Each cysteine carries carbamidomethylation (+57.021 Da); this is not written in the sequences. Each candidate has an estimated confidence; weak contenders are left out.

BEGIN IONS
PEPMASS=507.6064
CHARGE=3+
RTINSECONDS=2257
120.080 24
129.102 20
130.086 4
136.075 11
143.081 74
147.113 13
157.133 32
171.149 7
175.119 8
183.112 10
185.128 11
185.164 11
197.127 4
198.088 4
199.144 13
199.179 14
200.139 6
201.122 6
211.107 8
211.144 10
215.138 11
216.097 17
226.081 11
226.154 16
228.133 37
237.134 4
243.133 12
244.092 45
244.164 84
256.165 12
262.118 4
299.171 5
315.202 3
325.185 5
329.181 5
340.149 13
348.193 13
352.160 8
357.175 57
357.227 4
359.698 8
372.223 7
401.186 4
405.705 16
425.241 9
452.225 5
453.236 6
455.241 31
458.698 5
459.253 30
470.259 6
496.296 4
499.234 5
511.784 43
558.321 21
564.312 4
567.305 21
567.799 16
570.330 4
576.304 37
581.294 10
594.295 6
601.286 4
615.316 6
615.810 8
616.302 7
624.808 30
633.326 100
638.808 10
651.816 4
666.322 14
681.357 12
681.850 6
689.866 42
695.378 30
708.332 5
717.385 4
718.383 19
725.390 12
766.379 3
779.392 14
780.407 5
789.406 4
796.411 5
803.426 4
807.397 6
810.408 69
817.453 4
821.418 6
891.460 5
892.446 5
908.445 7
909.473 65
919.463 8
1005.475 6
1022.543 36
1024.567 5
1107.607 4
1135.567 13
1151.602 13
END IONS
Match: AALNELVDHVSGAPK
ID confidence: 99%
Other contenders: nothing close
Mods: none
Formula: C66H109N19O22
Calculated mass: 1519.7995 Da
Precursor mass error: -1.4 ppm
Matched intensity: 71%
Backbone bonds with an ion: 14 of 14
Protein's organism: Caenorhabditis elegans
Labelled peaks:
y1 147.113
y2 244.164
y3 315.202
y4 372.223
y5 459.253
y6 558.321
y7 695.378
y7(2+) 348.193
y8 810.408
y8(2+) 405.705
y9 909.473
y9(2+) 455.241
y10(2+) 511.784
y11 1151.602
y11(2+) 576.304
y12(2+) 633.326
y13(2+) 689.866
y14(2+) 725.390
b2 143.081
b3 256.165
y1-18 129.102
y1-17 130.086
y2-18 226.154
y9-18 891.460
y9-17 892.446
y11-18(2+) 567.305
y12-17(2+) 624.808
y13-17(2+) 681.357
internal AL-28 157.133
internal AL 185.128
internal SGA-18 198.088
internal LN-28 200.139
internal EL-28 215.138
internal SGA 216.097
internal NE-18 226.081
internal LN 228.133
internal HV 237.134
internal EL 243.133
internal NE 244.092
internal ALN 299.171
internal VDH 352.160
internal LNE 357.175
internal LNEL 470.259

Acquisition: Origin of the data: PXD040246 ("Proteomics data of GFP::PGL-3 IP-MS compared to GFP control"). The sample comes from Caenorhabditis elegans. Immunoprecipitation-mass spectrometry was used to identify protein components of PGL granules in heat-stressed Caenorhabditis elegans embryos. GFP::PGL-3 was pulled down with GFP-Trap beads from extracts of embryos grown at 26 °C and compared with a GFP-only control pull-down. Conditions of this sample: material: embryos; treatment: heat stress (26 °C); extract: GFP-Trap immunoprecipitation. The proteins were cleaved with trypsin. Measured on Orbitrap Exploris 480 (HCD).